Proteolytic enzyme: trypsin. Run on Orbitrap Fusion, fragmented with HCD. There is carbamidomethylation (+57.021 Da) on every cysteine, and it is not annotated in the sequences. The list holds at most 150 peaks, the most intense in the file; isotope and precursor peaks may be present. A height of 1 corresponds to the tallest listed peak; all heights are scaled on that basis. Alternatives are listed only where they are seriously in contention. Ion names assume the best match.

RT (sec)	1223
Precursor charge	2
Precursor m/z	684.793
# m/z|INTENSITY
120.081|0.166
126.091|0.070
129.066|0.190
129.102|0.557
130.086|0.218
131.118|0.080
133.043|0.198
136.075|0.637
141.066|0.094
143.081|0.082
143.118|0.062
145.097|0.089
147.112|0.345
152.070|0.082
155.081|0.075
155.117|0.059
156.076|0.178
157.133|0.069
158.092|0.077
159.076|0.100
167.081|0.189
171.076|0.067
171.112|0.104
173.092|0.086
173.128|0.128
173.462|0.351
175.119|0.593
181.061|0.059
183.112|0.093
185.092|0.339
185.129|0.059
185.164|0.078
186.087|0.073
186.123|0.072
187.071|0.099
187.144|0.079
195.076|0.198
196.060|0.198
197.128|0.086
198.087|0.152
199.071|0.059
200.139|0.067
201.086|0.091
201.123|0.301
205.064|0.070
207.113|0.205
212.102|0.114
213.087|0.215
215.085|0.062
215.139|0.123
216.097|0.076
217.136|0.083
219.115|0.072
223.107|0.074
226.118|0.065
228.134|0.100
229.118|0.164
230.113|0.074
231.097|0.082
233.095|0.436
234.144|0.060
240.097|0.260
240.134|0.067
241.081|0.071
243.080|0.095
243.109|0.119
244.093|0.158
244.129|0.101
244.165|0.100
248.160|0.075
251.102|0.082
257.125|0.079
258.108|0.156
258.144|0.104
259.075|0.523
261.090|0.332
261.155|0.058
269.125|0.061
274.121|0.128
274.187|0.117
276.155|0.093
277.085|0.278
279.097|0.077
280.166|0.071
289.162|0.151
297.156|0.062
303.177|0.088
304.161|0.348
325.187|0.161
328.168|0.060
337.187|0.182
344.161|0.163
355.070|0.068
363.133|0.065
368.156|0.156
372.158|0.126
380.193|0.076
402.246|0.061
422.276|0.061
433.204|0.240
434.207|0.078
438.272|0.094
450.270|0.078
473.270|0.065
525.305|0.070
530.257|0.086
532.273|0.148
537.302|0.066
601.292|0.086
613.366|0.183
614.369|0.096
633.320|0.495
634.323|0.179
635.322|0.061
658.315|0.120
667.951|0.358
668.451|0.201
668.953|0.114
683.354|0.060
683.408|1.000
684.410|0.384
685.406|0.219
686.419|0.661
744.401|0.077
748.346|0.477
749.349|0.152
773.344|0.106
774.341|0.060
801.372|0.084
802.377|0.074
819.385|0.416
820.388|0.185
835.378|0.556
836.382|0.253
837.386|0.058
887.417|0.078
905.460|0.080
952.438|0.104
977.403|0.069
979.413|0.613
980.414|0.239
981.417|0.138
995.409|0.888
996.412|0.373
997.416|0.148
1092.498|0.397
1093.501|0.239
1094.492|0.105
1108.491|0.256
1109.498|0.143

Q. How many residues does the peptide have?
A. 11 residues long.

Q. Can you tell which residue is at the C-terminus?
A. R, that is, arginine.

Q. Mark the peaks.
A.
  175.119 y1 +R
  304.161 y2 +E
  433.204 y3 +E
  532.273 y4 +V
  633.320 y5 +T
  748.346 y6 +D
  819.385 y7 +A
  979.413 y8 +C
  1092.498 y9 +I
  277.085 b2 +EM[+15.9949]
  158.092 y1-NH3
  801.372 y7-H2O
  213.087 b2-CH4SO
  259.075 b2-H2O
  372.158 b3-H2O
  133.043 C(cam) immonium
  434.207 y3 13C
  634.323 y5 13C
  635.322 y5 13C2
  749.349 y6 13C
  802.377 y7-H2O 13C
  820.388 y7 13C
  980.414 y8 13C
  981.417 y8 13C2
  1093.501 y9 13C

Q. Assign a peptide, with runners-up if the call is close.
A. {"EM[+15.9949]ICADTVEER": "90%"}

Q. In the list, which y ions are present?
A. y1, y2, y3, y4, y5, y6, y7, y8 and y9.

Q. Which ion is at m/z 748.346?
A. Peak at m/z 748.346, assigned y6: the last 6 residues (DTVEER), charge 1+.

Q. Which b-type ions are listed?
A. b2.

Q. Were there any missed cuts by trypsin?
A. No site was missed.